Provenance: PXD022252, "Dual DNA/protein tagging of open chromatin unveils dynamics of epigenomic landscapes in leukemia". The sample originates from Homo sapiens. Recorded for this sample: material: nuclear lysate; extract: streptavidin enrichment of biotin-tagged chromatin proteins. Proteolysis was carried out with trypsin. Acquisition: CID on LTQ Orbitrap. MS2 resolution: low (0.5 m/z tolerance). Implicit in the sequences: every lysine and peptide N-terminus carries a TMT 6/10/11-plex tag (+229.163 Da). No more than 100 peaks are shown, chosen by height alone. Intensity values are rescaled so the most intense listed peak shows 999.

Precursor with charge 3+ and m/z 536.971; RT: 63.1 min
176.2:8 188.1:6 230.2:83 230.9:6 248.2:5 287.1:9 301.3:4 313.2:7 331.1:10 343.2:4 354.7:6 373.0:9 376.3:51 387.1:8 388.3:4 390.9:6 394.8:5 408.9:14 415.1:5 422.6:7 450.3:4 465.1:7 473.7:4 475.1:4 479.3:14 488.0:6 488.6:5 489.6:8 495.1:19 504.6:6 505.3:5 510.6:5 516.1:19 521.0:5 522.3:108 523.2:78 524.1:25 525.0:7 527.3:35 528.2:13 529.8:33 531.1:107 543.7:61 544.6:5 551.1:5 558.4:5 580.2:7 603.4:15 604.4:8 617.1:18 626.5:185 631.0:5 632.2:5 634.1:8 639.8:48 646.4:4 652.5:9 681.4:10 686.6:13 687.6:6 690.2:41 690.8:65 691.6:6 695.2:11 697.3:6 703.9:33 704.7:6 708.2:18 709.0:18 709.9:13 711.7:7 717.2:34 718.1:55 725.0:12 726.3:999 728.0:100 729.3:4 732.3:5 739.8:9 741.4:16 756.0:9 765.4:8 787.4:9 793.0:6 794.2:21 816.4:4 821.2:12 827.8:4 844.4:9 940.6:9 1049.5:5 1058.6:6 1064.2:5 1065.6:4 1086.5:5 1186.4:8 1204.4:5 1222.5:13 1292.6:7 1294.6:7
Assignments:
- 376.3: y(1)
- 529.8: y(7) 2+
- 531.1: precursor-H2O 3+
- 543.7: b(8) 2+
- 639.8: y(9) 2+
Sequence: TGYSAILEFK, carrying a sodium ion in place of a proton (+21.982 Da) at an undetermined site, 0.40
Neutral mass: 1607.891 Da